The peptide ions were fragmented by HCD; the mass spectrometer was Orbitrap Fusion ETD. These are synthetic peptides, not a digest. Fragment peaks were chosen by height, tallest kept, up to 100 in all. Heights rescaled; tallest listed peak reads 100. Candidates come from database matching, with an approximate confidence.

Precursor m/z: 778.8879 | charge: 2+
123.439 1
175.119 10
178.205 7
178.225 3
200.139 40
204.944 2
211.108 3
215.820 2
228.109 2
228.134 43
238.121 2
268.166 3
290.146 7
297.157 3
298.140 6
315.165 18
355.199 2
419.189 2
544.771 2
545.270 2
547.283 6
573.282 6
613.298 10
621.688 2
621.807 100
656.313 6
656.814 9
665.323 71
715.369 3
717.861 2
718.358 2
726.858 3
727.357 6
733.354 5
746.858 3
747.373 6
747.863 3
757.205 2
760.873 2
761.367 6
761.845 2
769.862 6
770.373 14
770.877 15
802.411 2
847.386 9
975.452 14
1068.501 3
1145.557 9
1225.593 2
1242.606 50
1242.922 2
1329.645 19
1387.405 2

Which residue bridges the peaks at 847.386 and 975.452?
Subtraction gives 128.066, which matches the residue mass of glutamine (Q) (128.059).

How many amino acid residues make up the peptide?
Residues: 14.

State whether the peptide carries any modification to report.
No, nothing to report.

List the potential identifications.
NISPGLQNGEKEDR
Estimated confidence: 0.99
Other candidates: -

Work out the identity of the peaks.
y1 175.119 | a2 200.139 | b2-NH3 211.108 | b2 228.134 | internal PGL 268.166 | y2 290.146 | b3-H2O 297.157 | b3-NH3 298.140 | b3 315.165 | internal ISPG 355.199 | y3 419.189 | y9(2+) 544.771 | y9(2+) iso1 545.270 | y4 547.283 | y10(2+) 573.282 | y11-NH3(2+) 613.298 | y11(2+) 621.807 | y12-H2O(2+) 656.313 | y12-NH3(2+) 656.814 | y12(2+) 665.323 | y6 733.354 | parent-NH3(2+) 770.373 | parent-NH3(2+) iso1 770.877 | y7 847.386 | y8 975.452 | y10 1145.557 | y11-NH3 1225.593 | y11 1242.606 | y12 1329.645

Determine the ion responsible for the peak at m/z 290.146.
The annotation at m/z 290.146 is y2, which stands for the last 2 residues (DR), charge 1+.